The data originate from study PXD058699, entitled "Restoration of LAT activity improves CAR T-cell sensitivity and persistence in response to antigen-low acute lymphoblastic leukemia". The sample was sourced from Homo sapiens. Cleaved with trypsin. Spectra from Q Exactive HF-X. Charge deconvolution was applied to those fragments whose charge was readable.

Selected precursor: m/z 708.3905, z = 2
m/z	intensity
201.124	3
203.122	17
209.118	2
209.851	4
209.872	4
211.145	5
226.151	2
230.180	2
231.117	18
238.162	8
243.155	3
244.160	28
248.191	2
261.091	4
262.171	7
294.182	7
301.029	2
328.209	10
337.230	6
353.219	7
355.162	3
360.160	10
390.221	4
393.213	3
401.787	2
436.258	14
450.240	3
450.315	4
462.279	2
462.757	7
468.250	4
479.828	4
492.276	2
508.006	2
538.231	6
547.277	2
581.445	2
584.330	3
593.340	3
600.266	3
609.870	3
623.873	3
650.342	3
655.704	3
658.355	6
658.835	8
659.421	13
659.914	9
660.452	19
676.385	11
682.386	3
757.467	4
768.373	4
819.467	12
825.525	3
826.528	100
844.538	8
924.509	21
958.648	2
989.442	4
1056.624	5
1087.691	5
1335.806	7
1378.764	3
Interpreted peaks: y2 at 238.162 | y3 at 337.230 | y4 at 450.315 | y6 at 660.452 | y8 at 924.509 | y8(2+) at 462.757 | y9 at 1056.624 | y10(2+) at 593.340 | b2 at 231.117 | b3 at 360.160 | b4 at 492.276 | y8-H3PO4 at 826.528 | y9-H3PO4 at 958.648 | y9-H3PO4(2+) at 479.828 | y10-H3PO4 at 1087.691 | y10-H2O(2+) at 584.330 | y11-H3PO4(2+) at 609.870 | y11-NH3(2+) at 650.342 | b6-H3PO4 at 658.355 | a2 at 203.122 | int PL at 211.145 | int K[+4.0251]P at 230.180 | int EK[+4.0251]-H2O at 244.160 | int ME at 261.091 | int EK[+4.0251] at 262.171 | int MEK[+4.0251] at 393.213
Possible sequences:
1. VMEK[+4.0251]PS[+79.9663]PLLVGR[+6.0201] (high)
Mods: a SILAC label on K4, phosphorylation on S6 and a heavy SILAC label on R12
Calculated monoisotopic mass: 1414.7653 Da
Error: +0.8 ppm
Matched intensity: 61%
Cleavages seen: 7 of 11
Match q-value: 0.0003
Order not fixed by the main ion series: V1-M2, P5-S6, P7-L8, G11-R12